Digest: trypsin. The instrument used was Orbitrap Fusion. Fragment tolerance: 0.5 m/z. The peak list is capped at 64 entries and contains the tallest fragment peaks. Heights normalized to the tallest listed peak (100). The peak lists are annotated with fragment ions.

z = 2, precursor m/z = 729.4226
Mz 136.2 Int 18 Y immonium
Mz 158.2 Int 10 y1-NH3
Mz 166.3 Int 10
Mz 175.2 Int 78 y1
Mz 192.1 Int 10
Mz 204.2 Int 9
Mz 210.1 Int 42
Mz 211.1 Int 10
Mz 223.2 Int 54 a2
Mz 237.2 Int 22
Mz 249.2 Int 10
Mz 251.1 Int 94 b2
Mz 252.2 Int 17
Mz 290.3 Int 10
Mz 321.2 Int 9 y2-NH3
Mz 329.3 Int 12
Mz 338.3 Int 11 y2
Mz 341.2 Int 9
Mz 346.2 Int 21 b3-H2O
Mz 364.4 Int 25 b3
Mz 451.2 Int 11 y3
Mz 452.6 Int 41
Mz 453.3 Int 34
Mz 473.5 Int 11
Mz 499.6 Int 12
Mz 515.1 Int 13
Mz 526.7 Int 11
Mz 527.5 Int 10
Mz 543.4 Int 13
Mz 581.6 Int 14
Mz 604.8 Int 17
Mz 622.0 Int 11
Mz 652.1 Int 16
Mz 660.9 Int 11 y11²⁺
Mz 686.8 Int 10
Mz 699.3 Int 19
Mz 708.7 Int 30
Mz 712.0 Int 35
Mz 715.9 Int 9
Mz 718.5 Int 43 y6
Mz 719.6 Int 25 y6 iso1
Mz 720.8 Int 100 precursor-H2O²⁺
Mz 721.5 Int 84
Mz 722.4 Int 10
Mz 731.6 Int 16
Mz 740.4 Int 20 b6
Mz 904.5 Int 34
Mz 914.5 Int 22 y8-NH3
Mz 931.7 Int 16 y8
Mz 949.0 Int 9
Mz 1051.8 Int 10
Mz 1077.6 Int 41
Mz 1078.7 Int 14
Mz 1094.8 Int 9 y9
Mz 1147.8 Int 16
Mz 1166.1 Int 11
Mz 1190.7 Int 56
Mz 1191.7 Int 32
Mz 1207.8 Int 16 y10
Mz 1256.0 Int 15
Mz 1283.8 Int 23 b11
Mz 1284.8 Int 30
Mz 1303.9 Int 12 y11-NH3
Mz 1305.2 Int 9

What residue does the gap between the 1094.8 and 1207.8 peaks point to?
Delta = 113.0; match: leucine or isoleucine (L/I) (residue mass 113.1).

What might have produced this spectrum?
HLLYGRPAVLYR (almost certain)

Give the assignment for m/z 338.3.
At m/z 338.3: y2, corresponding to the last 2 residues (YR), charge 1+.

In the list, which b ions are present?
b2, b3, b6 and b11.